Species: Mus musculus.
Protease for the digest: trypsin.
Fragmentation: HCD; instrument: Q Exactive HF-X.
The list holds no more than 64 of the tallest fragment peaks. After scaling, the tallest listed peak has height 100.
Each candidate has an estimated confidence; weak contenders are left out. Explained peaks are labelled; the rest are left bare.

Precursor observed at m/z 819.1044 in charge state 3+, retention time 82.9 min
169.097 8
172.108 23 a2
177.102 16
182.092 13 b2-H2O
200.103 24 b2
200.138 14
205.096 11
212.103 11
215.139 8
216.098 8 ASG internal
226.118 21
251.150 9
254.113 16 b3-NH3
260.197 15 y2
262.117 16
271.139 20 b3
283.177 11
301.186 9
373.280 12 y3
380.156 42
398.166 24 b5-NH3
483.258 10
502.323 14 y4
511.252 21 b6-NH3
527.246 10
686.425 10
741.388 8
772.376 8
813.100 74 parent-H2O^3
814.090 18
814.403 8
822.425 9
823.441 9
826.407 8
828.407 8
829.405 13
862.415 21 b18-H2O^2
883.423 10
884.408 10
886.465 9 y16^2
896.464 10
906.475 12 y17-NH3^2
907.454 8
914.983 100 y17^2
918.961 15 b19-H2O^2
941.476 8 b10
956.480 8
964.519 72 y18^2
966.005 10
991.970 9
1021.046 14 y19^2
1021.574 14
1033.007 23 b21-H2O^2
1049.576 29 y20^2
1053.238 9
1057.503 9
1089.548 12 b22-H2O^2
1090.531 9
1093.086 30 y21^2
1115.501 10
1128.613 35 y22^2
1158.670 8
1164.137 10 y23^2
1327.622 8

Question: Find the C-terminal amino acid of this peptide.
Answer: It is lysine (K).

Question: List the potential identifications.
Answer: QAASGLVGQENAREACGVIVELIK (99%)